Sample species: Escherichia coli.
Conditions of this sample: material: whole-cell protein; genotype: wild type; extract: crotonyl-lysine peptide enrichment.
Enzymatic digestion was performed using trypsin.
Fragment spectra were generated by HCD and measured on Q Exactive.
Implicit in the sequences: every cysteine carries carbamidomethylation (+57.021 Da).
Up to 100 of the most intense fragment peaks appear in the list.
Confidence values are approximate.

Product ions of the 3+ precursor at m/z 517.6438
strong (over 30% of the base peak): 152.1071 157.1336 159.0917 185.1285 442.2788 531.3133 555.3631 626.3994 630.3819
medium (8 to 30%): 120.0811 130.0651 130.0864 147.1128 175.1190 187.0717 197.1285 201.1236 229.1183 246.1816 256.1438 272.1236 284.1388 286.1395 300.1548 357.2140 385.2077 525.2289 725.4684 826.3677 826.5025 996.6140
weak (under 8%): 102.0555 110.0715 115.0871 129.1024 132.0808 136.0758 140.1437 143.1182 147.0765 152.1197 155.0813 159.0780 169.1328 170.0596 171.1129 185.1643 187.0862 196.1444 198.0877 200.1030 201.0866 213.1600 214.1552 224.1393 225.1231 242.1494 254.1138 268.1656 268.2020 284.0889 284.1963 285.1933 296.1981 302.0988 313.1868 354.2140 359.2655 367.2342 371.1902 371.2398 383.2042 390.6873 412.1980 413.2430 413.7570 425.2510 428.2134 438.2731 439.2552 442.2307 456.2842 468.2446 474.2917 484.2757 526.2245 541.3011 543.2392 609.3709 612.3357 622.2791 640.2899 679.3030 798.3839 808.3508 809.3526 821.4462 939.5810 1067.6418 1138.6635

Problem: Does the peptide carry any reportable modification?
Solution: Yes, this peptide has crotonylation on K9.

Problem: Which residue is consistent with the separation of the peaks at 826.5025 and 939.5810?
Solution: The residue matching the gap of 113.0785 is leucine or isoleucine (L/I), residue mass 113.0841.

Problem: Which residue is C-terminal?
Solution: It is lysine (K).

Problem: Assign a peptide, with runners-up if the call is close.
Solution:
1. AIVEAAGLK[Crotonyl]VGDIVK [near certain]

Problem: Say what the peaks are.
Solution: 157.1336 = a2; 630.3819 = y6; 531.3133 = y5; 185.1285 = b2; 826.5025 = y7; 147.1128 = y1; 300.1548 = internal-VEA; 246.1816 = y2; 385.2077 = internal-VGDI; 272.1236 = internal-EAA; 286.1395 = internal-GDI; 996.6140 = y9; 130.0864 = y1-NH3; 129.1024 = y1-H2O; 367.2342 = internal-GLK[Crotonyl]; 612.3357 = b7; 359.2655 = y3; 484.2757 = b5; 468.2446 = internal-K[Crotonyl]VGD; 413.7570 = y7(2+); 371.1902 = internal-VEAA; 102.0555 = immonium E; 1067.6418 = y10; 474.2917 = y4; 242.1494 = internal-AGL; 456.2842 = y4-H2O; 939.5810 = y8; 284.1963 = b3; 438.2731 = internal-AGLK[Crotonyl]; 313.1868 = internal-AAGL; 413.2430 = b4; 254.1138 = internal-EAA-H2O; 200.1030 = internal-AAG

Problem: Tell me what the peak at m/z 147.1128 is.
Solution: Peak at m/z 147.1128, assigned y1: the last residue (K), charge 1+.